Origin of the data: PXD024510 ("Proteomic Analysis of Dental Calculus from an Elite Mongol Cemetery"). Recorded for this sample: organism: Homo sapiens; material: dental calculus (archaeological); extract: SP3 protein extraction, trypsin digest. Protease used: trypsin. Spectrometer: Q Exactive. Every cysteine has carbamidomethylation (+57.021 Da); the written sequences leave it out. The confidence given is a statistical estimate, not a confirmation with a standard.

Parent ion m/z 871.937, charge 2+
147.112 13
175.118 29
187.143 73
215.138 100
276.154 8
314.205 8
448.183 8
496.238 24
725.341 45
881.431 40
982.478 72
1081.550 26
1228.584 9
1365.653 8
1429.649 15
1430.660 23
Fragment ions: {"y1 +K": 147.112, "y2 +E": 276.154, "y4 +GY": 496.238, "y6 +TQ": 725.341, "y8 +GV": 881.431, "y9 +T": 982.478, "y10 +V": 1081.550, "y11 +M(+15.99)": 1228.584, "y13 +SN": 1429.649, "b2 +TL": 215.138, "b3 +V": 314.205, "y13-CH4SO": 1365.653, "a2": 187.143, "int VSNM(+15.99)": 448.183, "y13 isotope": 1430.660}
Rank 1: TLVSNM(+15.99)VTGVTQGYEK (0.99)
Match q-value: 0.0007; Neutral mass: 1741.859 Da